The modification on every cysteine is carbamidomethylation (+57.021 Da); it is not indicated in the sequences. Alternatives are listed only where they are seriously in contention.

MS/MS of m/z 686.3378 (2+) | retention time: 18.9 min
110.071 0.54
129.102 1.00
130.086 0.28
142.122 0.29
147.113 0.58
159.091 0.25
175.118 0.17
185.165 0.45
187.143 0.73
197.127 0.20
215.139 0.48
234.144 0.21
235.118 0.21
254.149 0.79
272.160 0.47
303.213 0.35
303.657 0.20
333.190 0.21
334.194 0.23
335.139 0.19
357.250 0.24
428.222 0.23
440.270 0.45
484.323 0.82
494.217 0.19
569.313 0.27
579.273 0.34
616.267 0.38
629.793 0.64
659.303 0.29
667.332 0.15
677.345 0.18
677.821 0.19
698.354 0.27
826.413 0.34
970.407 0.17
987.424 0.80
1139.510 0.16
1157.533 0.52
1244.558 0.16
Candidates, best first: {"ITGLCQ(+0.98)EEHRK": "99%"}
Modified residues: deamidation on Q6
Chemical formula: C56H94N18O20S
Monoisotopic mass: 1370.6612 Da
Error: -0.1 ppm
Share of listed intensity explained: 64%
Backbone bonds with an ion: 9 of 10
Protein match: Large ribosomal subunit protein mL66 (MRPS18A, Q9NVS2)
Observed mass: 1370.661 Da
Order not fixed by the main ion series: C5-Q6
Annotation: 110.07 -> imm. H, 129.10 -> y1-H2O, 130.09 -> y1-NH3, 147.11 -> y1, 187.14 -> a2, 197.13 -> b2-H2O, 215.14 -> b2, 254.15 -> b3-H2O, 272.16 -> b3, 303.21 -> y2, 440.27 -> y3, 494.22 -> y7++, 569.31 -> y4, 579.27 -> y9++, 629.79 -> y10++, 677.82 -> prec-NH3++, 698.35 -> y5, 970.41 -> y7-NH3, 987.42 -> y7, 1139.51 -> y9-H2O, 1157.53 -> y9

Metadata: The study's record names Caenorhabditis elegans and Homo sapiens. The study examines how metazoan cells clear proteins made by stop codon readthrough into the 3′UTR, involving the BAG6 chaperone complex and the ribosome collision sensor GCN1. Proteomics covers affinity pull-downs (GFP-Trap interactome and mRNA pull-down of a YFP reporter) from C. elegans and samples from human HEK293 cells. Protease: trypsin. Spectra were recorded on Q Exactive HF using HCD fragmentation.